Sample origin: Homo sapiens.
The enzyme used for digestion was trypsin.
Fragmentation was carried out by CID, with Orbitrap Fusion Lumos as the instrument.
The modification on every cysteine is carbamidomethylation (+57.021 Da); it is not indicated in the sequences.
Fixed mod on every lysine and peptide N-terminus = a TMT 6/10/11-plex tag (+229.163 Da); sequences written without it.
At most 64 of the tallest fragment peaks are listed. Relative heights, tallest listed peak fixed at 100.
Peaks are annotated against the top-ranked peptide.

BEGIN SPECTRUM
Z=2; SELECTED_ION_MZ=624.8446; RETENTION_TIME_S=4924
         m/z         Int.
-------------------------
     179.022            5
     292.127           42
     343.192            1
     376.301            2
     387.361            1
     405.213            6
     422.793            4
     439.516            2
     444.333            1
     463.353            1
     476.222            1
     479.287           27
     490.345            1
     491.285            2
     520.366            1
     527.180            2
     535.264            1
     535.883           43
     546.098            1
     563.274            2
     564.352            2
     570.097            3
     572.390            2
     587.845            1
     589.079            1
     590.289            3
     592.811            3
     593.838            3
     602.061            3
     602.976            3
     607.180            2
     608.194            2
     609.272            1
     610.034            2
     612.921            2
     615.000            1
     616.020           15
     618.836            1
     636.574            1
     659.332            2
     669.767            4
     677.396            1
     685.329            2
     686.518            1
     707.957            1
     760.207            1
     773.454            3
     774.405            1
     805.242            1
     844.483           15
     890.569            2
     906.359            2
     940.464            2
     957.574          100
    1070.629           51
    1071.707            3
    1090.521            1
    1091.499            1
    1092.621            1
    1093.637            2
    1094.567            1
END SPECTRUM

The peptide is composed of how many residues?
Residues: 9.

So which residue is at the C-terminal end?
C, that is, cysteine.

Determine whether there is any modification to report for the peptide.
Negative.

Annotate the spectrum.
  292.127 y2 +LC
  405.213 y3 +I
  590.289 y5 +NA
  773.454 b5
  844.483 b6 +A
  957.574 b7 +I
  1070.629 b8 +L
  659.332 y6-18

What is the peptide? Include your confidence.
* ITQSNAILC	very likely, 95%

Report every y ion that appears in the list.
y2, y3 and y5.

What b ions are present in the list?
b5, b6, b7 and b8.

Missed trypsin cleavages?
There are none.